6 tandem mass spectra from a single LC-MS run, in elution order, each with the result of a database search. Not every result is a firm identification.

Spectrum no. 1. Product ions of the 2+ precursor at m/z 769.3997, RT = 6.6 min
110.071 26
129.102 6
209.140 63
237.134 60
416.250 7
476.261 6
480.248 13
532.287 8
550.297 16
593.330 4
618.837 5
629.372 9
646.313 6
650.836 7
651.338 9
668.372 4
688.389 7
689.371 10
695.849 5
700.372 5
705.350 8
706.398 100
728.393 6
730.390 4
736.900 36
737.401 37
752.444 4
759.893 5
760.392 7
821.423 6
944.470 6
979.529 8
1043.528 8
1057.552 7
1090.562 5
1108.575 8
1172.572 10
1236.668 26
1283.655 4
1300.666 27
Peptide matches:
1. HVKEAQNHISM(+15.99)VK selected as M+1 | 0.99
Taxon: Homo sapiens
Precursor neutral mass: 1536.785 Da (M+1 peak)
Peaks accounted for: 110.071 is immonium H; 129.102 is y1-H2O; 209.140 is a2; 237.134 is b2; 416.250 is y4-CH4SO; 476.261 is b4-H2O; 480.248 is y4; 593.330 is y5; 618.837 is y11-CH4SO++; 646.313 is b11++; 650.836 is y11++; 651.338 is y11++ iso1; 668.372 is y12-CH4SO++; 695.849 is b12++; 700.372 is y12++; 730.390 is y6; 736.900 is precursor-CH4SO++; 737.401 is precursor-CH4SO++ iso1; 759.893 is precursor-H2O++; 760.392 is precursor-NH3++; 944.470 is b8; 979.529 is y9-CH4SO; 1043.528 is y9; 1057.552 is b9; 1108.575 is y10-CH4SO; 1172.572 is y10; 1236.668 is y11-CH4SO; 1300.666 is y11

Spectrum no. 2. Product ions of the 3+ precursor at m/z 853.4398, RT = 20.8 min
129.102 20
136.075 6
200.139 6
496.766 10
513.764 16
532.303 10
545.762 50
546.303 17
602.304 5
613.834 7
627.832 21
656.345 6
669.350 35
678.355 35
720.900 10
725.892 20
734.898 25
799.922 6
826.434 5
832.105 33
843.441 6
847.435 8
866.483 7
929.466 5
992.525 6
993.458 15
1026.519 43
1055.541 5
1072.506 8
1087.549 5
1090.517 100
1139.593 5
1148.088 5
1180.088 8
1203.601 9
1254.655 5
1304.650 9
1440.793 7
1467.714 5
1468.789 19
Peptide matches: none found
Precursor neutral mass: 2557.298 Da

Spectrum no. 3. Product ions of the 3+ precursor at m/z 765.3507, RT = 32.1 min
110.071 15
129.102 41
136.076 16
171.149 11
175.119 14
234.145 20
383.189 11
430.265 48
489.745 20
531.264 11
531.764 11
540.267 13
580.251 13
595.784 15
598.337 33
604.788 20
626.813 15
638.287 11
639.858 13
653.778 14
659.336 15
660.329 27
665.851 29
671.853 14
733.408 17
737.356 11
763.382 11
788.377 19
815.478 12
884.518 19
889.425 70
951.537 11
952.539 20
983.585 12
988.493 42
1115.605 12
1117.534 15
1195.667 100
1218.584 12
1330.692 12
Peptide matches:
1. KAVS(+79.97)MHEVNTEVTENDPVSK | 0.80
Precursor neutral mass: 2293.030 Da
Peaks accounted for: 110.071 is immonium H; 129.102 is y1-H2O; 234.145 is y2; 383.189 is b7-H3PO4++; 430.265 is y4; 489.745 is b9-H3PO4++; 540.267 is b10-H3PO4++; 580.251 is b10-H2O++; 604.788 is b11-H3PO4++; 653.778 is b11++; 659.336 is y6; 788.377 is y7; 889.425 is y8; 988.493 is y9; 1117.534 is y10; 1218.584 is y11

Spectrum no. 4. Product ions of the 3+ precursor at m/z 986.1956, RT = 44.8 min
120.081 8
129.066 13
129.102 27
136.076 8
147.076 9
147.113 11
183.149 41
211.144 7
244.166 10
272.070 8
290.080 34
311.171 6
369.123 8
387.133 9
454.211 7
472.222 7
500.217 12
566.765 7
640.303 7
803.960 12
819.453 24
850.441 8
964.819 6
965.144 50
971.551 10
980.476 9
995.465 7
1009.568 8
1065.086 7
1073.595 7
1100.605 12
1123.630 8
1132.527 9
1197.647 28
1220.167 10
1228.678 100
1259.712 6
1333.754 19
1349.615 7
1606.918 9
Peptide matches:
1. EC(+57.02)PIPNVQNSPIPAKLPEPVKASEAAAK selected as M+1 | 0.90
Taxon: Homo sapiens
Precursor neutral mass: 2955.565 Da (M+1 peak)
Peaks accounted for: 129.102 is y1-H2O; 147.113 is y1; 183.149 is int(PI-CO); 211.144 is int(PI); 272.070 is b2-H2O; 290.080 is b2; 311.171 is int(PNV); 369.123 is b3-H2O; 387.133 is b3; 472.222 is a4; 500.217 is b4; 640.303 is int(PNVQNS); 803.960 is y16++; 971.551 is y10; 1009.568 is y20++; 1065.086 is y21-NH3++; 1073.595 is y21++; 1197.647 is y12; 1220.167 is y24-NH3++; 1228.678 is y24++; 1333.754 is y26++; 1606.918 is y16

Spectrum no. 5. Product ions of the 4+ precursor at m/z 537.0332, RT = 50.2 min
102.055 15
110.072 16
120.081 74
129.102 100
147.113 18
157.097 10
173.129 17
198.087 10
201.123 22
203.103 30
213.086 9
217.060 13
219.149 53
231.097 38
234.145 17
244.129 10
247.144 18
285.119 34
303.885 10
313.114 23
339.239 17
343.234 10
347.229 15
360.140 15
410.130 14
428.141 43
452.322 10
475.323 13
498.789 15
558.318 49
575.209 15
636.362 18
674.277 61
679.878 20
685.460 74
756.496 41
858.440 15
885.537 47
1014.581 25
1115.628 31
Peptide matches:
1. VFSN(-17.03)GADLSGVTEEAPLKLSK | 0.70
Precursor neutral mass: 2144.104 Da
Peaks accounted for: 102.055 is immonium E; 120.081 is immonium F; 129.102 is y1-H2O; 147.113 is y1; 157.097 is int(GV); 173.129 is int(LS-CO); 201.123 is int(LS); 203.103 is int(TE-CO); 213.086 is int(TE-H2O); 219.149 is a2; 231.097 is int(TE); 234.145 is y2; 244.129 is int(SGV); 247.144 is b2; 313.114 is int(SN(-17.03)GA); 339.239 is int(PLK); 343.234 is y6++; 347.229 is y3; 360.140 is int(TEE); 452.322 is int(PLKL); 475.323 is y4; 498.789 is y9-H2O++; 558.318 is y10++; 636.362 is y12++; 674.277 is b7; 679.878 is y13++; 685.460 is y6; 756.496 is y7; 885.537 is y8; 1014.581 is y9; 1115.628 is y10

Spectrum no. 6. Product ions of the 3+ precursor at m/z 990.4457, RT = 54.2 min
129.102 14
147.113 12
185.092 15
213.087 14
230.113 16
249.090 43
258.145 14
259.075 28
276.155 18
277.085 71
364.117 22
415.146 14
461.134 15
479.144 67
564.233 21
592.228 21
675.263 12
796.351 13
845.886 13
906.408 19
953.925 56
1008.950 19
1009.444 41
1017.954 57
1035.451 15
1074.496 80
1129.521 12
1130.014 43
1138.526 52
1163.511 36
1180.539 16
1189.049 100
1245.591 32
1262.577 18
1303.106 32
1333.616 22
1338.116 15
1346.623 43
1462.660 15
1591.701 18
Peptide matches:
1. M(+15.99)ESDLTQLQSEVEEAVQEC(+57.02)RNAEEK selected as M+1 | 0.99
Taxon: Homo sapiens
Precursor neutral mass: 2968.315 Da (M+1 peak)
Peaks accounted for: 129.102 is y1-H2O; 147.113 is y1; 213.087 is b2-CH4SO; 230.113 is int(TQ); 249.090 is a2; 258.145 is y2-H2O; 259.075 is b2-H2O; 276.155 is y2; 277.085 is b2; 364.117 is b3; 415.146 is b4-CH4SO; 461.134 is b4-H2O; 479.144 is b4; 564.233 is a5; 592.228 is b5; 675.263 is b6-H2O; 796.351 is y13++; 845.886 is y14++; 906.408 is y7; 953.925 is y16++; 1008.950 is y17-H2O++; 1009.444 is y17-NH3++; 1017.954 is y17++; 1035.451 is y8; 1074.496 is y18++; 1129.521 is y19-H2O++; 1130.014 is y19-NH3++; 1138.526 is y19++; 1163.511 is y9; 1180.539 is y20-NH3++; 1189.049 is y20++; 1245.591 is y21++; 1262.577 is y10; 1303.106 is y22++; 1333.616 is y11; 1338.116 is y23-NH3++; 1346.623 is y23++; 1462.660 is y12; 1591.701 is y13

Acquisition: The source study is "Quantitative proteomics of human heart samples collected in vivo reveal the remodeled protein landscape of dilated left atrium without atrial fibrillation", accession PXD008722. Sample: Homo sapiens. Sample details: material: right atrium biopsy; clinical group: mitral valve regurgitation; fraction: 10. Proteins were subjected to digestion with trypsin. For these measurements the instrument was Q Exactive and fragmentation was done by HCD.